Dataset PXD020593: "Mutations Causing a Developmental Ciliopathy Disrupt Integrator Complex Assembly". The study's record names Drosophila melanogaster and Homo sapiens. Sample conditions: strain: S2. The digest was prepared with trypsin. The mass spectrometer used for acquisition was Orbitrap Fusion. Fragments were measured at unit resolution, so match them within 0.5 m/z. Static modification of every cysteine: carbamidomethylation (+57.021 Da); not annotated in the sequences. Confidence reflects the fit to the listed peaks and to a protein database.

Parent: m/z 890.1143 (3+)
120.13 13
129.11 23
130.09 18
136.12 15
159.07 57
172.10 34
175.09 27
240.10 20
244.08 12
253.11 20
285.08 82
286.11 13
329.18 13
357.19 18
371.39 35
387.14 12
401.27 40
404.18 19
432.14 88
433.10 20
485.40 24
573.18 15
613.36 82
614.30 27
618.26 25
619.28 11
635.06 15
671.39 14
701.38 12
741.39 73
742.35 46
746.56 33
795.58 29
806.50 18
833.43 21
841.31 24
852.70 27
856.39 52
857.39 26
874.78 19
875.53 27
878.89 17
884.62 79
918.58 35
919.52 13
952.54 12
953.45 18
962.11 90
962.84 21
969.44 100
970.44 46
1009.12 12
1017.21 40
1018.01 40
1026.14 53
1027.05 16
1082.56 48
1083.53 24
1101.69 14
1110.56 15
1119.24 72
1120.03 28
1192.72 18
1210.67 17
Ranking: {"(ac)-AGNFWQSSHSQQWILDKPDLLR": 0.99}
Elemental formula: C121H178N34O35
Matched intensity: 68%
From protein: Cyclin-C (CycC, P25008)
Order not shown by the fragments: G2-N3, S8-H9, P18-D19
Labelled peaks: immonium F (120.13), immonium W (159.07), y1 (175.09), b3 (285.08), y6(2+) (371.39), y3 (401.27), a4 (404.18), b4 (432.14), b4 M+1 (433.10), y8(2+) (485.40), b10(2+) (573.18), y5 (613.36), y5 M+1 (614.30), b5 (618.26), b5 M+1 (619.28), y10(2+) (635.06), y6 (741.39), y18(3+) (746.56), y19(3+) (795.58), y13(2+) (806.50), b7 or y20(3+) (833.43), b14-H2O(2+) (841.31), y21(3+) (852.70), y7 (856.39), y7 M+1 (857.39), y15(2+) (918.58), y8-NH3 (952.54), y16(2+) (962.11), y8 (969.44), y8 M+1 (970.44), y17(2+) (1026.14), y9 (1082.56), y9 M+1 (1083.53), y18(2+) (1119.24), y19(2+) (1192.72)